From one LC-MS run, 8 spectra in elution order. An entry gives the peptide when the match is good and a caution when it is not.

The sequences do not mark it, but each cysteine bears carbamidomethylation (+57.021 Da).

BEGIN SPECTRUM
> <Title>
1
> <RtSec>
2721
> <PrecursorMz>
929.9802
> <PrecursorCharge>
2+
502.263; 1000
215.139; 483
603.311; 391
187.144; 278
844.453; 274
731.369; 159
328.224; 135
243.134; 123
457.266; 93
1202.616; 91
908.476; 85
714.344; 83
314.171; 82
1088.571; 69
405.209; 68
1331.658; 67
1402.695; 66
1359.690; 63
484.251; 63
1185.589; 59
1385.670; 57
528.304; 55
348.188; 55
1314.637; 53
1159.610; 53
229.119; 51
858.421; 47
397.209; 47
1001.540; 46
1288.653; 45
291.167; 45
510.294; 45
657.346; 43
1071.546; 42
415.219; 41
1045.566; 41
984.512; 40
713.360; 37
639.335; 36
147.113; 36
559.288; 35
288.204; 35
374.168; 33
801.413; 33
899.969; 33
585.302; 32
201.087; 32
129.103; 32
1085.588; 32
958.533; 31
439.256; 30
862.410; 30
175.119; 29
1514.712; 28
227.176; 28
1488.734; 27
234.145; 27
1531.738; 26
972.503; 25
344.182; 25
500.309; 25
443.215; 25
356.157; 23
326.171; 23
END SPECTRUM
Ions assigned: 147.113 is y(1)+ +K, 234.145 is y(2)+ +S, 291.167 is y(3)+ +G, 348.188 is y(4)+ +G, 405.209 is y(5)+ +G, 502.263 is y(6)+ +P, 603.311 is y(7)+ +T, 731.369 is y(8)+ +Q, 844.453 is y(9)+ +L, 1001.540 is y(10)+ +R[Deamidated], 1088.571 is y(11)+ +S, 1202.616 is y(12)+ +N, 1331.658 is y(13)+ +E, 1402.695 is y(14)+ +A, 1531.738 is y(15)+ +E, 215.139 is b(2)+ +TL, 328.224 is b(3)+ +L, 457.266 is b(4)+ +E, 528.304 is b(5)+ +A, 657.346 is b(6)+ +E, 858.421 is b(8)+ +NS, 129.103 is y(1)-H2O+, 484.251 is y(6)-H2O+, 585.302 is y(7)-H2O+, 713.360 is y(8)-H2O+, 714.344 is y(8)-NH3+, 984.512 is y(10)-NH3+, 1071.546 is y(11)-NH3+, 1185.589 is y(12)-NH3+, 1314.637 is y(13)-NH3+, 1385.670 is y(14)-NH3+, 1514.712 is y(15)-NH3+, 439.256 is b(4)-H2O+, 510.294 is b(5)-H2O+, 639.335 is b(6)-H2O+, 187.144 is a(2)+, 500.309 is a(5)+, 201.087 is internal EA, 227.176 is internal LL, 243.134 is internal LE, 314.171 is internal LEA, 356.157 is internal PGGGS, 443.215 is internal LEAE
Shortlist: {"TLLEAENSR[Deamidated]LQTPGGGSK": "near certain, 99%"}
Chemical formula: C77H131N23O30
Backbone bonds with an ion: 16 of 17
Species: Homo sapiens

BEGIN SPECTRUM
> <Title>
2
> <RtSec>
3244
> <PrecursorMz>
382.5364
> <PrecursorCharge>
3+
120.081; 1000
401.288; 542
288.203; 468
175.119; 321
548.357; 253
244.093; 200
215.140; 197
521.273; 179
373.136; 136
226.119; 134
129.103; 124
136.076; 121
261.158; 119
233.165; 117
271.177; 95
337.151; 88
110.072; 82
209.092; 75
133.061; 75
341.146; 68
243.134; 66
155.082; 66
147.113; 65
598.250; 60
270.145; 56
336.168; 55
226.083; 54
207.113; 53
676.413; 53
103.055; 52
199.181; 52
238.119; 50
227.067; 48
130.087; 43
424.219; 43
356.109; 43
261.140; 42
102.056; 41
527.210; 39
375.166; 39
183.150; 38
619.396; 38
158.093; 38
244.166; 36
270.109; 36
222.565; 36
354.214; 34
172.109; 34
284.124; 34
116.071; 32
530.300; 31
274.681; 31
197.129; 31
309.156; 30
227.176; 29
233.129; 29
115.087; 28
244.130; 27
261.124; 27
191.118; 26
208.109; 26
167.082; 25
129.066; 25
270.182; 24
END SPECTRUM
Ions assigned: 175.119 is y(1)+ +R, 288.203 is y(2)+ +I, 401.288 is y(3)+ +I, 548.357 is y(4)+ +F, 274.681 is y(4)++, 619.396 is y(5)+ +A, 676.413 is y(6)+ +G, 244.093 is b(2)+ +DQ, 373.136 is b(3)+ +E, 527.210 is b(5)+ +PG, 598.250 is b(6)+ +A, 158.093 is y(1)-NH3+, 271.177 is y(2)-NH3+, 226.083 is b(2)-H2O+, 227.067 is b(2)-NH3+, 356.109 is b(3)-NH3+, 129.066 is internal GA, 155.082 is internal PG, 199.181 is internal II-CO, 226.119 is internal PGA, 227.176 is internal II, 233.165 is internal FI-CO, 261.158 is internal FI, 284.124 is internal EPG, 102.056 is immonium E, 120.081 is immonium F
Shortlist: {"DQEPGAFIIR": "near certain, 99%"}
Chemical formula: C51H80N14O16
Backbone bonds with an ion: 8 of 9
Species: Homo sapiens

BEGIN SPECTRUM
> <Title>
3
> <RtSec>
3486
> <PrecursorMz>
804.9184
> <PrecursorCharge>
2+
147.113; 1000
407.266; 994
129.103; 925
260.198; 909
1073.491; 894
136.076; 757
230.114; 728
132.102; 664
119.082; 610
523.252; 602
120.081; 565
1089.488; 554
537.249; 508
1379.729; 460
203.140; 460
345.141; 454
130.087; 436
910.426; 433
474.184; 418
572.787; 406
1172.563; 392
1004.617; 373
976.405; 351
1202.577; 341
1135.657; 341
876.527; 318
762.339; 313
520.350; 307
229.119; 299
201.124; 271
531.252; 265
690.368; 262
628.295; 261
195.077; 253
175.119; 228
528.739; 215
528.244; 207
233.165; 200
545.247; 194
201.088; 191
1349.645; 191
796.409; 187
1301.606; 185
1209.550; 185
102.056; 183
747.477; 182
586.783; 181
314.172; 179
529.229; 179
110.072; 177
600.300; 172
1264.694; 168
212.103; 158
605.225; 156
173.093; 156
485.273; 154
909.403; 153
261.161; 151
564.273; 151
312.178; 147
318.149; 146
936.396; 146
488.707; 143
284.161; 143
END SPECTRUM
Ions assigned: 147.113 is y(1)+ +K, 260.198 is y(2)+ +L, 407.266 is y(3)+ +F, 520.350 is y(4)+ +I, 747.477 is y(6)+ +NI, 876.527 is y(7)+ +E, 1004.617 is y(8)+ +K, 1135.657 is y(9)+ +M, 1264.694 is y(10)+ +E, 1379.729 is y(11)+ +D, 690.368 is y(11)++, 230.114 is b(2)+ +TQ, 345.141 is b(3)+ +D, 474.184 is b(4)+ +E, 605.225 is b(5)+ +M, 976.405 is b(8)+ +KEN, 488.707 is b(8)++, 1089.488 is b(9)+ +I, 545.247 is b(9)++, 1202.577 is b(10)+ +I, 1349.645 is b(11)+ +F, 129.103 is y(1)-H2O+, 130.087 is y(1)-NH3+, 212.103 is b(2)-H2O+, 796.409 is parent-NH3++, 233.165 is internal IF-CO, 261.161 is internal IF, 485.273 is internal KENI, 102.056 is immonium E, 120.081 is immonium F
Shortlist: {"TQDEMKENIIFLK": "near certain, 99%"}
Chemical formula: C71H117N17O23S
Backbone bonds with an ion: 11 of 12
Species: Homo sapiens

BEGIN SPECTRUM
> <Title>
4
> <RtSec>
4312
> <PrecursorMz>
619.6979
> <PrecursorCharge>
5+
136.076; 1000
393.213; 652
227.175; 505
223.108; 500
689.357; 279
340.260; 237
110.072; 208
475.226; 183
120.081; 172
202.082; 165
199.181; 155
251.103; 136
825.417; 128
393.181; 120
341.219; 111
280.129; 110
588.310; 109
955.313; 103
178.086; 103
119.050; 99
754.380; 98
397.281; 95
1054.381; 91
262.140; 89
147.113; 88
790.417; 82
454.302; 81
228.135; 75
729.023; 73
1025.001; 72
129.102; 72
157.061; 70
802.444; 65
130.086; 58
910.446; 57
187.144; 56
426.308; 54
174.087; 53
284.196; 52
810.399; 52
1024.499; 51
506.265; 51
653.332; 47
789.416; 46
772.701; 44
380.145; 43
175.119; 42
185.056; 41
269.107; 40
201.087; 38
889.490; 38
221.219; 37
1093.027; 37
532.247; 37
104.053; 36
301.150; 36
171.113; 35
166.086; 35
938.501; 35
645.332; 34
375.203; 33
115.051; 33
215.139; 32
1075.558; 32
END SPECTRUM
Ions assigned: 147.113 is y(1)+ +K, 262.140 is y(2)+ +D, 393.181 is y(3)+ +M, 506.265 is y(4)+ +I, 653.332 is y(5)+ +F, 754.380 is y(6)+ +T, 825.417 is y(7)+ +A, 938.501 is y(8)+ +L, 1075.558 is y(9)+ +H, 1024.499 is y(17)++, 1093.027 is y(18)++ +H, 729.023 is y(18)+++, 772.701 is y(19)+++ +M, 810.399 is y(20)+++ +I, 910.446 is y(23)+++ +SNV, 251.103 is b(2)+ +YS, 129.102 is y(1)-H2O+, 130.086 is y(1)-NH3+, 223.108 is a(2)+, 174.087 is internal SN-CO, 202.082 is internal SN, 228.135 is internal VQ, 269.107 is internal MH, 301.150 is internal SNV, 104.053 is immonium M, 110.072 is immonium H, 120.081 is immonium F, 136.076 is immonium Y, 1025.001 is y(17)++ 13C
Shortlist: {"YSNSNVIMHETSQYHVQHLATFIMDK via the M+1 peak": "very likely, 90%"}
Chemical formula: C136H205N37O42S2
Backbone bonds with an ion: 15 of 25
Species: Homo sapiens

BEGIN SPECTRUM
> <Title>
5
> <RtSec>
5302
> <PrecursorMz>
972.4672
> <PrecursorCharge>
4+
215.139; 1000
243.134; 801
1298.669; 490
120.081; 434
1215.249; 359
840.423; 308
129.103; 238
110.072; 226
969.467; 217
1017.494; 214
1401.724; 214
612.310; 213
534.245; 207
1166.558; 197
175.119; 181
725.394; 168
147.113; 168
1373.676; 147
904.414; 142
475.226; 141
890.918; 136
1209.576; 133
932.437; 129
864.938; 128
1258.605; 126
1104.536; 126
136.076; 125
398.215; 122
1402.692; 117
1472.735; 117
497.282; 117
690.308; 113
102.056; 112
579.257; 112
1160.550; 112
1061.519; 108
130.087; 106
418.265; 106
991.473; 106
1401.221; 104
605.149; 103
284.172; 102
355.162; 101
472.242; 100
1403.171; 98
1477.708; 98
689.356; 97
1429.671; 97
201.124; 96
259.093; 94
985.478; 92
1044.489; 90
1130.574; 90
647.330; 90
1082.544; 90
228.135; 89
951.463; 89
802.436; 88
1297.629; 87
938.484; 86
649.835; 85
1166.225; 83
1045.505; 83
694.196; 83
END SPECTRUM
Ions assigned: 147.113 is y(1)+ +K, 284.172 is y(2)+ +H, 398.215 is y(3)+ +N, 497.282 is y(4)+ +V, 612.310 is y(5)+ +D, 725.394 is y(6)+ +I, 840.423 is y(7)+ +D, 969.467 is y(8)+ +E, 1082.544 is y(9)+ +L, 1297.629 is y(11)+ +TN, 890.918 is y(15)++, 1477.708 is y(25)++, 985.478 is y(25)+++, 1166.225 is y(30)+++, 1215.249 is y(31)+++ +F, 243.134 is b(2)+ +LE, 932.437 is b(8)+, 129.103 is y(1)-H2O+, 130.087 is y(1)-NH3+, 215.139 is a(2)+, 201.124 is internal LS, 228.135 is internal NL, 259.093 is internal EE, 102.056 is immonium E, 110.072 is immonium H, 120.081 is immonium F, 1166.558 is y(30)+++ 13C
Shortlist: {"LEFGEENLPKEETEFLSIHSQMTNLEDIDVNHK via the M+1 peak": "very likely, 85%", "something unlisted": "long shot, 15%"}
Chemical formula: C169H261N43O60S
Backbone bonds with an ion: 14 of 32
Species: Homo sapiens

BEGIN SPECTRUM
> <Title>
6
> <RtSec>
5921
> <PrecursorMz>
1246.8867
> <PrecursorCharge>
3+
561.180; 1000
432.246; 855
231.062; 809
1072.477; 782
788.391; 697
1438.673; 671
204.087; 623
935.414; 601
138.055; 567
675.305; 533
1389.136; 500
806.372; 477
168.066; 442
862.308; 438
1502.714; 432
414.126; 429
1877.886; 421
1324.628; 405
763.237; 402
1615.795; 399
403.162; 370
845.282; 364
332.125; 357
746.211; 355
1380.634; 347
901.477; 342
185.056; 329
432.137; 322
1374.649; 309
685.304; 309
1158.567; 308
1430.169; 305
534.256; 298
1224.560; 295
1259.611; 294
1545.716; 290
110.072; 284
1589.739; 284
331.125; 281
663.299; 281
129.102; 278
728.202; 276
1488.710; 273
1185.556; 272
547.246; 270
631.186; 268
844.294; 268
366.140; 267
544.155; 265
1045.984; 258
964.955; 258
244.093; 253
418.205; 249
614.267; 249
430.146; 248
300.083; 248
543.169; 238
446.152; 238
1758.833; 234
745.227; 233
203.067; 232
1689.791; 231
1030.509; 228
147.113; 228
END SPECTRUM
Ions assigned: 147.113 is y(1)+ +K, 432.246 is y(4)+ +LGD, 806.372 is y(7)+ +MQD, 935.414 is y(8)+ +E, 1072.477 is y(9)+ +H, 1185.556 is y(10)+ +I, 1689.791 is y(15)+, 1045.984 is y(18)++ +YHT, 1224.560 is y(21)++ +DEI, 1324.628 is y(23)++ +SL, 1389.136 is y(24)++ +E, 1438.673 is y(25)++ +V, 1545.716 is y(27)++ +DV, 231.062 is b(2)+ +DD, 432.137 is b(4)+ +SN, 561.180 is b(5)+ +E, 763.237 is b(7)+ +SD, 862.308 is b(8)+ +V, 129.102 is y(1)-H2O+, 1380.634 is y(24)-NH3++, 1430.169 is y(25)-NH3++, 300.083 is b(3)-H2O+, 414.126 is b(4)-H2O+, 543.169 is b(5)-H2O+, 544.155 is b(5)-NH3+, 631.186 is b(6)-NH3+, 745.227 is b(7)-H2O+, 746.211 is b(7)-NH3+, 844.294 is b(8)-H2O+, 845.282 is b(8)-NH3+, 203.067 is a(2)+, 244.093 is internal NE, 331.125 is internal SNE, 446.152 is internal DSNE, 110.072 is immonium H
Shortlist: {"DDSNESDVVESLDEIYHTGTFAQIHEMQDLGDK via the M+1 peak": "very likely, 90%"}
Chemical formula: C157H237N41O63S
Backbone bonds with an ion: 17 of 32
Species: Homo sapiens

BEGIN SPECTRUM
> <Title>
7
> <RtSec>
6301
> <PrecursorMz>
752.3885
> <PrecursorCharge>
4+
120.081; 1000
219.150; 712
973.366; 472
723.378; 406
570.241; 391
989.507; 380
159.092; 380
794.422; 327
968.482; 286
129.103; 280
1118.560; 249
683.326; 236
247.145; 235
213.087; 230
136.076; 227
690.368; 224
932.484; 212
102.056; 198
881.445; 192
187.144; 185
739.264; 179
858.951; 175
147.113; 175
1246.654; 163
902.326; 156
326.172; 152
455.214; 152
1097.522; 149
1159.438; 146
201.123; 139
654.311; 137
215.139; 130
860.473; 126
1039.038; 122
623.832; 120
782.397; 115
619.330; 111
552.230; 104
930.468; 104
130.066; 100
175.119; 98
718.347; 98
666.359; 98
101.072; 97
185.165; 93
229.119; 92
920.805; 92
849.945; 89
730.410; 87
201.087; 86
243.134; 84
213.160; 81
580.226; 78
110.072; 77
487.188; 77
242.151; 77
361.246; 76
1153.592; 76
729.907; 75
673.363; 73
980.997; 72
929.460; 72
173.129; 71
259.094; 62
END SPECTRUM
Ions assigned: 147.113 is y(1)+ +K, 361.246 is y(3)+ +TL, 619.330 is y(5)+ +EE, 690.368 is y(6)+ +A, 860.473 is y(8)+ +GL, 989.507 is y(9)+ +E, 1118.560 is y(10)+ +E, 1246.654 is y(11)+ +K, 623.832 is y(11)++, 673.363 is y(12)++ +V, 729.907 is y(13)++ +L, 794.422 is y(14)++ +E, 858.951 is y(15)++ +E, 932.484 is y(16)++ +F, 1039.038 is y(18)++ +VN, 247.145 is b(2)+ +FV, 929.460 is b(8)+, 129.103 is y(1)-H2O+, 849.945 is y(15)-H2O++, 980.997 is y(17)-NH3++, 219.150 is a(2)+, 185.165 is internal IV-CO, 187.144 is internal TL-CO, 201.087 is internal AE, 201.123 is internal DL-CO, 213.087 is internal PD, 213.160 is internal IV, 215.139 is internal TL, 229.119 is internal DL, 242.151 is internal GLA, 243.134 is internal LE, 259.094 is internal EE, 326.172 is internal PDL, 455.214 is internal PDLE, 570.241 is internal PDLED, 683.326 is internal PDLEDI, 102.056 is immonium E, 120.081 is immonium F, 730.410 is y(13)++ 13C, 930.468 is b(8)+ 13C
Shortlist: {"FVPDLEDIVNFEELVKEEGLAEETLK via the M+1 peak": "very likely, 90%"}
Chemical formula: C136H213N29O47
Backbone bonds with an ion: 15 of 25
Species: Homo sapiens

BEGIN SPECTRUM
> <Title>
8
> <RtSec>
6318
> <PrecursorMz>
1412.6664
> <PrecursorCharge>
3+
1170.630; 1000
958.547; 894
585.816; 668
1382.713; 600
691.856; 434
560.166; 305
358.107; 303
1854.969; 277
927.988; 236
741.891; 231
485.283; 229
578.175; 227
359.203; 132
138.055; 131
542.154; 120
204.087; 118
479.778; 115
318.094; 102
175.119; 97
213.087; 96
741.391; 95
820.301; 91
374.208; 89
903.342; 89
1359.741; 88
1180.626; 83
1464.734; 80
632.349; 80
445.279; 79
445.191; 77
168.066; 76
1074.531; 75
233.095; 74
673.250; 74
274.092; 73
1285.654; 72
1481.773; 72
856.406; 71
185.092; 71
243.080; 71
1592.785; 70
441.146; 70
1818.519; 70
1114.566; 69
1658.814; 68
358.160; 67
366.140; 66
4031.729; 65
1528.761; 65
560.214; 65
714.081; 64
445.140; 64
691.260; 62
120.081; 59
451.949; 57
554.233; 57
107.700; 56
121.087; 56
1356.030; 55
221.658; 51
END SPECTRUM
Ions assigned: 175.119 is y(1)+ +R, 485.283 is y(4)+ +PVN, 632.349 is y(5)+ +F, 958.547 is y(8)+ +PTK, 479.778 is y(8)++, 1170.630 is y(10)+ +PD, 585.816 is y(10)++, 1285.654 is y(11)+ +D, 1382.713 is y(12)+ +P, 691.856 is y(12)++, 1481.773 is y(13)+ +V, 741.391 is y(13)++, 1854.969 is y(16)+ +PLY, 927.988 is y(16)++, 578.175 is b(5)+, 691.260 is b(6)+ +I, 820.301 is b(7)+ +E, 1464.734 is y(13)-NH3+, 243.080 is b(2)-H2O+, 358.107 is b(3)-H2O+, 445.140 is b(4)-H2O+, 560.166 is b(5)-H2O+, 673.250 is b(6)-H2O+, 903.342 is b(8)-H2O+, 233.095 is a(2)+, 185.092 is internal DP-CO, 213.087 is internal DP, 318.094 is internal DSD, 358.160 is internal DIE, 374.208 is internal PLY, 445.191 is internal SDIE, 120.081 is immonium F, 741.891 is y(13)++ 13C
Shortlist: {"EMDSDIETMQQTIEDLEVASDPLYVPDPDPTKFPVNR via the M+1 peak": "likely, 70%", "EMDSDIETMQQ[Deamidated]TIEDLEVASDPLYVPDPDPTKFPVNR": "long shot, 20%", "something unlisted": "long shot, 10%"}
Either deamidation, or the instrument picked a heavier isotope.
Species: Homo sapiens

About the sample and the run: Sample species: Homo sapiens. The proteins were cleaved with trypsin. Fragmentation was carried out by HCD.